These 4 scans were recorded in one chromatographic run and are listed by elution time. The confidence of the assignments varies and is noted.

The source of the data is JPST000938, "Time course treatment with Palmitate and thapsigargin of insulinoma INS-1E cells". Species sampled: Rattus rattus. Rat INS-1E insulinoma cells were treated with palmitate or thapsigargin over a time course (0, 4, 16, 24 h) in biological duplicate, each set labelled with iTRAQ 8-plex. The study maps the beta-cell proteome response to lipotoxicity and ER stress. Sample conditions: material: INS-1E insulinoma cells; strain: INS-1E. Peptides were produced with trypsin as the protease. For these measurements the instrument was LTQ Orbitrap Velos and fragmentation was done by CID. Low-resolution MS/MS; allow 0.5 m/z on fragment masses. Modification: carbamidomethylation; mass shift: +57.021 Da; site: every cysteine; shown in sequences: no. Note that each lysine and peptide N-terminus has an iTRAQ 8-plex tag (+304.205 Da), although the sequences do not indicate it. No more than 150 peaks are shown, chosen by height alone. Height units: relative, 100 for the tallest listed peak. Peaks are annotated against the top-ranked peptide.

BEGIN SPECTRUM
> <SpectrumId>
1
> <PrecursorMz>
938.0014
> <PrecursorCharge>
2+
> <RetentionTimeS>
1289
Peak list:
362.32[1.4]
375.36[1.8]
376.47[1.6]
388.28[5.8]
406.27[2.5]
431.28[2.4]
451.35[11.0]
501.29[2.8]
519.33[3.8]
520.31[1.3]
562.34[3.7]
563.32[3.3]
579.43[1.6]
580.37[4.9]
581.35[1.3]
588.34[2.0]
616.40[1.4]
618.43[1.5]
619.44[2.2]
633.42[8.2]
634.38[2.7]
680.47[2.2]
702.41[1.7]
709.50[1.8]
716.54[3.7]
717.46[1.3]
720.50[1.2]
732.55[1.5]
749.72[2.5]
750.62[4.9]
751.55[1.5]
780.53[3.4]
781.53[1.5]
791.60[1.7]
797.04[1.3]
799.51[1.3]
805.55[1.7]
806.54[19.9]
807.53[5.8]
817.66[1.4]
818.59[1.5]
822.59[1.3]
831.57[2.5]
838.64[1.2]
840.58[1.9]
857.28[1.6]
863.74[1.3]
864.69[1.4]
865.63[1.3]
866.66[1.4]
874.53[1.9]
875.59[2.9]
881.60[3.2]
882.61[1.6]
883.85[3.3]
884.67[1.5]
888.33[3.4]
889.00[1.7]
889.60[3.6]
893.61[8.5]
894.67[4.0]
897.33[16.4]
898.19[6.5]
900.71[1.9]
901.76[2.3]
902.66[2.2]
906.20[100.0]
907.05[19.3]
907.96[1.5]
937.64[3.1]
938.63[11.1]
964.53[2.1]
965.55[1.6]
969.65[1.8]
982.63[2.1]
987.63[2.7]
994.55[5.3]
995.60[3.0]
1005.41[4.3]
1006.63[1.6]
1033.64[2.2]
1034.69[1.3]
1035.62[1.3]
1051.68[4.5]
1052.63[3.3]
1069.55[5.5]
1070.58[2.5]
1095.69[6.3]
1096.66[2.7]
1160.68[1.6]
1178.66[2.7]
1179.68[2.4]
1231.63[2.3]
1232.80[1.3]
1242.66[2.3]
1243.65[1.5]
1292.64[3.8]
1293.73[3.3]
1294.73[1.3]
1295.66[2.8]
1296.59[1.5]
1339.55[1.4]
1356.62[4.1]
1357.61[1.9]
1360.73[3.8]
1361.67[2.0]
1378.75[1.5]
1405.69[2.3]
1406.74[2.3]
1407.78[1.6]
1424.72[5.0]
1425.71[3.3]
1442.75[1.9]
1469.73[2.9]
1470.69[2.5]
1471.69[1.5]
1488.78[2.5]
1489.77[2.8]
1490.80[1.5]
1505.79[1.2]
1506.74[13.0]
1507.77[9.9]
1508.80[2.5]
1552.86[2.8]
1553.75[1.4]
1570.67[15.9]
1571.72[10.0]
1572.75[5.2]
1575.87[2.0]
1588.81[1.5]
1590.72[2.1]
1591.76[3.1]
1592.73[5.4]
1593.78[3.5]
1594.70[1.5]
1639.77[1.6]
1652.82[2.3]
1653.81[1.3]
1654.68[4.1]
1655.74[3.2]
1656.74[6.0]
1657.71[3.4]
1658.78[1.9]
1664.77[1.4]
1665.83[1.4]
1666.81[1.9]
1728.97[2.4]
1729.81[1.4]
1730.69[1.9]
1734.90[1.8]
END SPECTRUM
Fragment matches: 406.27 b1 | 451.35 y1 | 501.29 b2-H2O | 519.33 b2 | 520.31 b2+i | 562.34 y2-H2O | 580.37 y2 | 581.35 y2+i | 633.42 b3 | 634.38 b3+i | 780.53 b4 | 781.53 b4+i | 806.54 y4 | 807.53 y4+i | 875.59 y5-H2O | 881.60 b5 | 882.61 b5+i | 893.61 y5 | 894.67 y5+i | 964.53 b6-H2O | 982.63 b6 | 994.55 y6 | 995.60 y6+i | 1069.55 b7 | 1070.58 b7+i | 1095.69 y7 | 1096.66 y7+i | 1242.66 y8 | 1243.65 y8+i | 1295.66 b9 | 1296.59 b9+i | 1356.62 y9 | 1357.61 y9+i | 1406.74 b10-H2O | 1424.72 b10 | 1425.71 b10+i | 1469.73 y10 | 1470.69 y10+i
Best hit: TLNM[+15.9949]TTSPEEK (99%)
Mods: oxidation on M4
Molecular formula: C65[13C]14H135N19[15N]2O28S

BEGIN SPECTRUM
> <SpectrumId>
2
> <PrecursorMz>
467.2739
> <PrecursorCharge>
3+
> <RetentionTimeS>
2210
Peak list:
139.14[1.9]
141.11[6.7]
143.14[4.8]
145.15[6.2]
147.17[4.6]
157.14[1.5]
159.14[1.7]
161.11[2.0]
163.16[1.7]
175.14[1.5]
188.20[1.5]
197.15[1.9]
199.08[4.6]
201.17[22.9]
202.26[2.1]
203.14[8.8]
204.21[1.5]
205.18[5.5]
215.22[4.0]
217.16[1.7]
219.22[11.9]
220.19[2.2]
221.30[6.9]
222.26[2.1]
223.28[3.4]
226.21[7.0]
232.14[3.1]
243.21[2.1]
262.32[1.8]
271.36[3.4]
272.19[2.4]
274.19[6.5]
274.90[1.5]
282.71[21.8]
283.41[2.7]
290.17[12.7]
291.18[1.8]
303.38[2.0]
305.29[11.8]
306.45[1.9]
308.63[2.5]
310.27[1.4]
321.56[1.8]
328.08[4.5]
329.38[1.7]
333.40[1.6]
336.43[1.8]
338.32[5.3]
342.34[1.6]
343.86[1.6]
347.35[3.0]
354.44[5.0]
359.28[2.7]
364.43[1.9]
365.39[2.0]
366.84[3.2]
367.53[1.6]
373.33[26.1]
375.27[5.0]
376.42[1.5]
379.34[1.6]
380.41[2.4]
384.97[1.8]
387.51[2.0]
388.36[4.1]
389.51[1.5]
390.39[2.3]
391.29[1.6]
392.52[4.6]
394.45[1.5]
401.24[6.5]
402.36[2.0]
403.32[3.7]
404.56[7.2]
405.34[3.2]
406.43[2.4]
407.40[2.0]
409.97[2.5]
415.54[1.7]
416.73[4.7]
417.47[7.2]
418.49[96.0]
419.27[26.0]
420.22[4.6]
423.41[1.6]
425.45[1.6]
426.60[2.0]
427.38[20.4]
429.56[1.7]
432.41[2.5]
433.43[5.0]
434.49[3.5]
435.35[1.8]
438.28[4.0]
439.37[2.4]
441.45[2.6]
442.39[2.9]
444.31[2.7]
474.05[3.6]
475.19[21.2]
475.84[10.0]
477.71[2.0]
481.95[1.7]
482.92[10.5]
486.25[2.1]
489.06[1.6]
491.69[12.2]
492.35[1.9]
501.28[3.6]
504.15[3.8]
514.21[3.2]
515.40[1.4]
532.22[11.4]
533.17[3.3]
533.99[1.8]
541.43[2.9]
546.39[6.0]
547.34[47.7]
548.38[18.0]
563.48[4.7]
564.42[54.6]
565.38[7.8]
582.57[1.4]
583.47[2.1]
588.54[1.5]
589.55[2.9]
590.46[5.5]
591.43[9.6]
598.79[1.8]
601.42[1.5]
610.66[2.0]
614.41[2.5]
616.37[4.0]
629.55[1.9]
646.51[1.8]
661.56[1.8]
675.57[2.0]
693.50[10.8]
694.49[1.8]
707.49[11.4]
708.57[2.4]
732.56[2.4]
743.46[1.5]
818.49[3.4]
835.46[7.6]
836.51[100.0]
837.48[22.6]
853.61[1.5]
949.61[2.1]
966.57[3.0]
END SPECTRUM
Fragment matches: 282.71 y2^2 | 418.49 y5^2 | 547.34 b2-H2O | 548.38 b2-H2O+i | 564.42 y2 | 693.50 y3 | 694.49 y3+i | 707.49 b4 | 708.57 b4+i | 836.51 b5 | 837.48 b5+i | 966.57 y6
Best hit: EMAAELK (45%) / EMAAEIK (45%)
These differ only by I and L, which have the same mass.

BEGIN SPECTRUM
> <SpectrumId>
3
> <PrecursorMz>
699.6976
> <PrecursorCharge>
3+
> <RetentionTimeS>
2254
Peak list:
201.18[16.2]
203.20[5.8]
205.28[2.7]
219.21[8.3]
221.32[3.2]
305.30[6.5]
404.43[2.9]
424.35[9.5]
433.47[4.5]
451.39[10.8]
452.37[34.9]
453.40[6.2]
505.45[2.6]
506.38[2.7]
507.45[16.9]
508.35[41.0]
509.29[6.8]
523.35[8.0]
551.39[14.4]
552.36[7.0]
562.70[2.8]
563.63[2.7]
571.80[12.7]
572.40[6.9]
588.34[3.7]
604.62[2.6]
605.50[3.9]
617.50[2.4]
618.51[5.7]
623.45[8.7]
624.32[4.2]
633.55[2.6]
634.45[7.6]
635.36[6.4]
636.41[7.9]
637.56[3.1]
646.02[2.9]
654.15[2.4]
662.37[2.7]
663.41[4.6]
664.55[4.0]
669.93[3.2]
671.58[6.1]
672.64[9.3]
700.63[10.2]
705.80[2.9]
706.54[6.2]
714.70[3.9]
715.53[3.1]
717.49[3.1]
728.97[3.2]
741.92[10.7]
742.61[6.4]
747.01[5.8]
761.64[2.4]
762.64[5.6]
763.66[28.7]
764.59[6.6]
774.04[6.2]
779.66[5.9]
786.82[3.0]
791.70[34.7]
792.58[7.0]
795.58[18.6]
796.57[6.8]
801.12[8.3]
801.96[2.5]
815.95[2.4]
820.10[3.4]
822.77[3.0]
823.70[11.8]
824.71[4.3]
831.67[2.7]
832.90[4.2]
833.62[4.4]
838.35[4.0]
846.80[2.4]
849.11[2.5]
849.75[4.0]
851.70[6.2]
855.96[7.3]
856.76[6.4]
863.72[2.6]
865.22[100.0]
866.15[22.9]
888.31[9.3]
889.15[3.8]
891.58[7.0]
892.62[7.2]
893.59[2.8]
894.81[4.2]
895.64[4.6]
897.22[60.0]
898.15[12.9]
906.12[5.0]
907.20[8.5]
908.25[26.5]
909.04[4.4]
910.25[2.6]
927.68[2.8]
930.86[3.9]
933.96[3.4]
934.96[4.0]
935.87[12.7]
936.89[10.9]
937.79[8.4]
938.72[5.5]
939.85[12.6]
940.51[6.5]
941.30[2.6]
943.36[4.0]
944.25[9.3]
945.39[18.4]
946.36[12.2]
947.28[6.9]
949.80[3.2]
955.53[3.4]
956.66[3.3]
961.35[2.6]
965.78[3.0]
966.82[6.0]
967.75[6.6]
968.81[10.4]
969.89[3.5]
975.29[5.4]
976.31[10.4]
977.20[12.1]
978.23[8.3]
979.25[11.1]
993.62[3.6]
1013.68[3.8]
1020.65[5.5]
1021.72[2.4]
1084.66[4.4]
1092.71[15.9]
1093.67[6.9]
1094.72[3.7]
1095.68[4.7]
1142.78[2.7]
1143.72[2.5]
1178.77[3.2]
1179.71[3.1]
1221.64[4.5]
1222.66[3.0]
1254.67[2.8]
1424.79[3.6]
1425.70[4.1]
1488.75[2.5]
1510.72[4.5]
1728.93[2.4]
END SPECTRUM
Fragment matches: 424.35 a1 | 451.39 y1 | 452.37 b1 | 453.40 b1+i | 507.45 y6^2 | 508.35 y2 | 509.29 y2+i | 523.35 a2 | 551.39 b2 | 552.36 b2+i | 571.80 y7^2 | 623.45 y3 | 624.32 y3+i | 636.41 y8^2 | 774.04 y10^2 | 795.58 b10^2 | 823.70 y11^2 | 955.53 b5 | 1013.68 y6 | 1084.66 b6
Best hit: FVM[+15.9949]QEEFSRDGK (99%)
Mods: oxidation on M3
Molecular formula: C78[13C]14H145N23[15N]2O28S

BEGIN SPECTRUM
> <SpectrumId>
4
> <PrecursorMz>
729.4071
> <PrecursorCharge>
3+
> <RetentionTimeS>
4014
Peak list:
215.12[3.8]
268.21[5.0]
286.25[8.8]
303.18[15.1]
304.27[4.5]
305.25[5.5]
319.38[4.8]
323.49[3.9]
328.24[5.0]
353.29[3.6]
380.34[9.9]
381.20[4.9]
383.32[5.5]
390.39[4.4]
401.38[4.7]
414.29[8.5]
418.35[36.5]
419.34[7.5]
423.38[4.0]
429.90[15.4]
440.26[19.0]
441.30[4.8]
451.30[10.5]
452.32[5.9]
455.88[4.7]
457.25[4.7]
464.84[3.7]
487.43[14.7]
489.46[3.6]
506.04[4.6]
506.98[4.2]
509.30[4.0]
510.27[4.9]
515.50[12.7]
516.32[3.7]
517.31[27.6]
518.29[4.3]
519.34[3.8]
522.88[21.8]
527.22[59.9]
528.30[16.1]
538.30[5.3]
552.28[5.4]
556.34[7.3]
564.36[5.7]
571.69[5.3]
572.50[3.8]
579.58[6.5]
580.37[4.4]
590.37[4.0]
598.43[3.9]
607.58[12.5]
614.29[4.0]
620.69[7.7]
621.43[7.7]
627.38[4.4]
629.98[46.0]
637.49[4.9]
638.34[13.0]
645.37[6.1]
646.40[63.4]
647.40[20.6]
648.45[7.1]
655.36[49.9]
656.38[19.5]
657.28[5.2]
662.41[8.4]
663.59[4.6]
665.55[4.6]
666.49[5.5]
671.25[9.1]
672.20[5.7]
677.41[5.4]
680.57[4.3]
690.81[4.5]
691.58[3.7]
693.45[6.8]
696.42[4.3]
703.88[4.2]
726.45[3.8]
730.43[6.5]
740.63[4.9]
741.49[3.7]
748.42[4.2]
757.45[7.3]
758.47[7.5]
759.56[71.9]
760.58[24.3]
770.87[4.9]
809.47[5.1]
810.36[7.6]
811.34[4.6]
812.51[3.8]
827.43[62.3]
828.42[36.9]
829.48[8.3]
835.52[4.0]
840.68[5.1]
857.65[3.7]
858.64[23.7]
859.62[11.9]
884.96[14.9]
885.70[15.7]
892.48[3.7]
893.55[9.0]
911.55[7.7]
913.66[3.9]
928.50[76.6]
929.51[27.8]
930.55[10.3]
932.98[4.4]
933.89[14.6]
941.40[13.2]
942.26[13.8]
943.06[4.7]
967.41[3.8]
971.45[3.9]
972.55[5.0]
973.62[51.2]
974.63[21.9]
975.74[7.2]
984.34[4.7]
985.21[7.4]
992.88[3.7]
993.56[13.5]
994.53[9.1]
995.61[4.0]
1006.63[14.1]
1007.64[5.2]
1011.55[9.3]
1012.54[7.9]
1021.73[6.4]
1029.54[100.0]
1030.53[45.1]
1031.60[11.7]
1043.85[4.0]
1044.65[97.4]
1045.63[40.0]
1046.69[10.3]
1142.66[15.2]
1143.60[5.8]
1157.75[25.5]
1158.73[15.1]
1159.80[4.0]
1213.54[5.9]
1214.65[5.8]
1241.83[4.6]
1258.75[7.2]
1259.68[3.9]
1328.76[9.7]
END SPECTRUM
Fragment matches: 286.25 y2-NH3 | 303.18 y2 | 414.29 y7^2 | 418.35 b1 | 419.34 b1+i | 440.26 y3 | 441.30 y3+i | 487.43 b6^2 | 509.30 y4-H2O | 515.50 y9^2 | 517.31 b2 | 518.29 b2+i | 522.88 b7^2 | 527.22 y4 | 528.30 y4+i | 607.58 y11^2 | 629.98 b9^2 | 638.34 y5-NH3 | 646.40 b3 | 647.40 b3+i | 655.36 y5 | 656.38 y5+i | 726.45 y6 | 759.56 b4 | 760.58 b4+i | 809.47 y7-H2O | 827.43 y7 | 828.42 y7+i | 858.64 b5 | 859.62 b5+i | 884.96 y16^2 | 928.50 y8 | 929.51 y8+i | 973.62 b6 | 974.63 b6+i | 1006.63 b16^2 | 1011.55 y9-H2O | 1029.54 y9 | 1030.53 y9+i | 1044.65 b7 | 1045.63 b7+i | 1142.66 y10 | 1143.60 y10+i | 1157.75 b8 | 1158.73 b8+i | 1258.75 b9 | 1259.68 b9+i | 1328.76 y12
Best hit: IVEIVDAITTTAQSHQR (99%)
Mods: only the fixed ones
Molecular formula: C87[13C]7H160N27[15N]O31